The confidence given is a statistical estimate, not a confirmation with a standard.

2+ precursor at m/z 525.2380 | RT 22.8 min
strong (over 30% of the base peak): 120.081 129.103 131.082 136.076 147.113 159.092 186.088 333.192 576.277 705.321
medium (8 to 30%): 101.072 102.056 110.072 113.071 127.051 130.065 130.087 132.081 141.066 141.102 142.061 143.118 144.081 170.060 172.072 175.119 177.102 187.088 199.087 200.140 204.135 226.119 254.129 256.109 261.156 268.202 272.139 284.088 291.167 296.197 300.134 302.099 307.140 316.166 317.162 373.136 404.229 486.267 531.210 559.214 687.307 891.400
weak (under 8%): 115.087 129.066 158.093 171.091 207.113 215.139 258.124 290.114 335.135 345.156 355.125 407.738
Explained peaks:
- 147.113: y1
- 333.192: y2
- 404.229: y3
- 576.277: y5
- 705.321: y6
- 891.400: y7
- 345.156: b2
- 129.103: y1-H2O
- 130.087: y1-NH3
- 316.166: y2-NH3
- 687.307: y6-H2O
- 131.082: a1
- 317.162: a2
- 284.088: int. EGD-H2O
- 302.099: int. EGD
- 373.136: int. EGDA
- 102.056: imm E
- 159.092: imm W
Assignment: (cam)-TWEGDAWK
Probability: 0.85
Close rivals: none in contention
Modifications: carbamidomethylation on the N-terminus
Monoisotopic mass: 1048.4614 Da
Intensity explained: 41%
Bond coverage: 6 of 7
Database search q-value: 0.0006
Precursor neutral mass: 1048.461 Da

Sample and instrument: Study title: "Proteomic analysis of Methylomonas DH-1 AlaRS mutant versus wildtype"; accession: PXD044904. The sample originates from Methylomonas sp. Protease used: trypsin. The spectra come from Q Exactive Plus, and fragmentation was by HCD.